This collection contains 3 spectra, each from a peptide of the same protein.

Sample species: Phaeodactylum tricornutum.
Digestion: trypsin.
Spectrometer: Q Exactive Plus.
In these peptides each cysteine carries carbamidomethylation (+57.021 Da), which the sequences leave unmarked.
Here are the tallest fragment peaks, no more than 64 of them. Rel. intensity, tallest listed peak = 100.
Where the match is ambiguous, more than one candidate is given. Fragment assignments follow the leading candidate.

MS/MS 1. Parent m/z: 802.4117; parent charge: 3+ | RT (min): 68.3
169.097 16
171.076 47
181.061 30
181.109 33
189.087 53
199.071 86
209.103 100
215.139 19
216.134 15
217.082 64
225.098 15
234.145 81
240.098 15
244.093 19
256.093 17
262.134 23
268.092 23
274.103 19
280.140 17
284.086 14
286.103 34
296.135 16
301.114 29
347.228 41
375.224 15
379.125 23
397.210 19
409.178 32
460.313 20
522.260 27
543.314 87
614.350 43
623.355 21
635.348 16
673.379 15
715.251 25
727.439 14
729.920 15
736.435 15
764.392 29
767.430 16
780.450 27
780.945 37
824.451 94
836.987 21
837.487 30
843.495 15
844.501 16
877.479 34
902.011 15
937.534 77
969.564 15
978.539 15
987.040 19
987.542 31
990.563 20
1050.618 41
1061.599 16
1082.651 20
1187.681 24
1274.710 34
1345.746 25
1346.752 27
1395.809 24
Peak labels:
- 234.145: y2 +SK
- 347.228: y3 +L
- 460.313: y4 +L
- 767.430: y7 +GSY
- 824.451: y8 +G
- 937.534: y9 +I
- 1050.618: y10 +L
- 1187.681: y11 +H
- 1274.710: y12 +S
- 1345.746: y13 +A
- 673.379: y13(2+)
- 729.920: y14(2+) +L
- 780.450: y15(2+) +T
- 836.987: y16(2+) +L
- 987.040: y19(2+) +GNE
- 217.082: b2 +ES
- 216.134: y2-H2O
- 199.071: b2-H2O
- 286.103: b3-H2O
- 715.251: b7-H2O
- 189.087: a2
- 215.139: internal-LT
- 225.098: internal-SH
- 244.093: internal-NE
- 256.093: internal-SEG-H2O
- 274.103: internal-SEG
- 296.135: internal-ASH
- 301.114: internal-EGN
- 780.945: y15(2+) isotope
- 837.487: y16(2+) isotope
- 987.542: y19(2+) isotope
- 1346.752: y13 isotope
Possible identities:
1. ESSEGNELTLASHLIGGSYLLSK (confidence 99%)

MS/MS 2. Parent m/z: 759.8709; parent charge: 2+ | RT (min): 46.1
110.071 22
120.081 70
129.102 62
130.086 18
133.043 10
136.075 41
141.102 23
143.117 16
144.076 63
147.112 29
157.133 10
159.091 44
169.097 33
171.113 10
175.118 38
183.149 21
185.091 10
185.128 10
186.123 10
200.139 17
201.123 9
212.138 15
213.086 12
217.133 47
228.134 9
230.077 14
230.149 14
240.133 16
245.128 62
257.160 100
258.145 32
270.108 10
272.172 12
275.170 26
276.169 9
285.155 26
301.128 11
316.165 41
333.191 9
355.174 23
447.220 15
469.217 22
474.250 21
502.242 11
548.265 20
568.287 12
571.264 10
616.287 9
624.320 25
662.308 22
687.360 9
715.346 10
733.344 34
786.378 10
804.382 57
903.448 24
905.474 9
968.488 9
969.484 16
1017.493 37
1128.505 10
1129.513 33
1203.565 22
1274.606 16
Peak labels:
- 147.112: y1 +K
- 275.170: y2 +Q
- 447.220: y4 +GD
- 548.265: y5 +T
- 662.308: y6 +N
- 733.344: y7 +A
- 804.382: y8 +A
- 903.448: y9 +V
- 1017.493: y10 +N
- 1203.565: y11 +W
- 1274.606: y12 +A
- 245.128: b2 +FP
- 316.165: b3 +A
- 502.242: b4 +W
- 616.287: b5 +N
- 715.346: b6 +V
- 129.102: y1-H2O
- 130.086: y1-NH3
- 257.160: y2-H2O
- 258.145: y2-NH3
- 217.133: a2
- 474.250: a4
- 687.360: a6
- 141.102: internal-PA-CO
- 143.117: internal-VA-CO
- 169.097: internal-PA
- 171.113: internal-VA
- 285.155: internal-NVA
- 301.128: internal-WN
- 355.174: internal-PAW
- 469.217: internal-PAWN
- 568.287: internal-PAWNV
- 120.081: imm. F
- 159.091: imm. W
Possible identities:
1. FPAWNVAANTGDQK (confidence 99%)

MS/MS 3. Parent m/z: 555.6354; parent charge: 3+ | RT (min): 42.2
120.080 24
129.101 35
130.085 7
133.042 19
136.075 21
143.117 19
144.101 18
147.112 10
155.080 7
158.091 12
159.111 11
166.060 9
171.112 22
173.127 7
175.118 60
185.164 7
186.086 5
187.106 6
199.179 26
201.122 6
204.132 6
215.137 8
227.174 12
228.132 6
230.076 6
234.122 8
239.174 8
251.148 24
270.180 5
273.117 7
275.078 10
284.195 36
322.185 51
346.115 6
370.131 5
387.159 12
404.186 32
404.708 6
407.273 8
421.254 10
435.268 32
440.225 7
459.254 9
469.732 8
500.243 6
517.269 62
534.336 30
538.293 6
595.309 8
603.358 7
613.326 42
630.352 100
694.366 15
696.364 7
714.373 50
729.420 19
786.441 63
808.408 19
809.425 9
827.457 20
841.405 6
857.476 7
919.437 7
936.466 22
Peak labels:
- 175.118: y1 +R
- 404.186: y3 +ND
- 517.269: y4 +L
- 630.352: y5 +L
- 729.420: y6 +V
- 786.441: y7 +G
- 857.476: y8 +A
- 251.148: b2 +IH
- 322.185: b3 +A
- 435.268: b4 +I
- 534.336: b5 +V
- 694.366: b6 +C
- 808.408: b7 +N
- 404.708: b7(2+)
- 440.225: b8(2+) +A
- 936.466: b9 +G
- 158.091: y1-NH3
- 273.117: y2-NH3
- 387.159: y3-NH3
- 500.243: y4-NH3
- 613.326: y5-NH3
- 919.437: b9-NH3
- 407.273: a4
- 186.086: internal-NA
- 199.179: internal-LL-CO
- 227.174: internal-LL
- 228.132: internal-LN
- 230.076: internal-ND
- 270.180: internal-GVL
- 275.078: internal-CN
- 284.195: internal-AIV
- 346.115: internal-CNA
- 421.254: internal-HAIV
- 133.042: imm. C(cam)
Possible identities:
1. IHAIVCNAGVLLNDR (confidence 99%)

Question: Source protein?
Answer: Uncharacterized protein (PTTT1_LOCUS47793, A0A8J9SHY6).

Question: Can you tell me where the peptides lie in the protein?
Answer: IHAIVCNAGVLLNDR (85-99), ESSEGNELTLASHLIGGSYLLSK (101-123), FPAWNVAANTGDQK (151-164).

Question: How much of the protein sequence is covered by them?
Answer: Covered: 52 of 260 residues = 20%.